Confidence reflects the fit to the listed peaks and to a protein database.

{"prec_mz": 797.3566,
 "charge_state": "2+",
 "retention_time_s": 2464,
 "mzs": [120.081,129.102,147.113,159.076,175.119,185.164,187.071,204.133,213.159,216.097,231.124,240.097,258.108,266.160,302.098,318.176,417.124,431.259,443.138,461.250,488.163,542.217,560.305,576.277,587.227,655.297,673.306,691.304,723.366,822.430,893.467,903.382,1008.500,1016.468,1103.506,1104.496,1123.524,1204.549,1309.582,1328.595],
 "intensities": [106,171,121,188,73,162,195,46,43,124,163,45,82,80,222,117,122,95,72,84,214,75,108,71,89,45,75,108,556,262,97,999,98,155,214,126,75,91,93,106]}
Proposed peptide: SSTNTSLPDDN(deam)GAWK 0.99
PTMs: deamidation on N11; Calculated mass: 1592.6954 Da; Explained intensity: 36%; Protein: NK-tumor recognition protein (NKTR, P30414); Protein's organism: Homo sapiens; Measured neutral mass: 1592.699 Da; Residues whose order the peaks leave open: S1-N4, P8-D9, G12-W14
Annotated peaks: 147.113 y1 | 461.250 y4 | 576.277 y5 | 691.304 y6 | 903.382 y8 | 1016.468 y9 | 1103.506 y10 | 1204.549 y11 | 129.102 y1-18 | 258.108 b3-18 | 443.138 int. PDDN(deam)

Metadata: Species sampled: Homo sapiens. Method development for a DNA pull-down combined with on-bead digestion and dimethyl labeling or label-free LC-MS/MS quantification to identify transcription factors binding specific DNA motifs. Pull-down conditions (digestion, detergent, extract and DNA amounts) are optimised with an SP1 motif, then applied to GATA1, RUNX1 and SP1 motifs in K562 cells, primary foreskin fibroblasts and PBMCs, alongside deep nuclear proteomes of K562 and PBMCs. The sample: strain: K562; treatment: none (nuclear proteome); extract: nuclear extract, FASP digest; method: label-free, SAX fractionation; fraction: SAX pH 3. Digestion was done with trypsin. Dissociation method: HCD.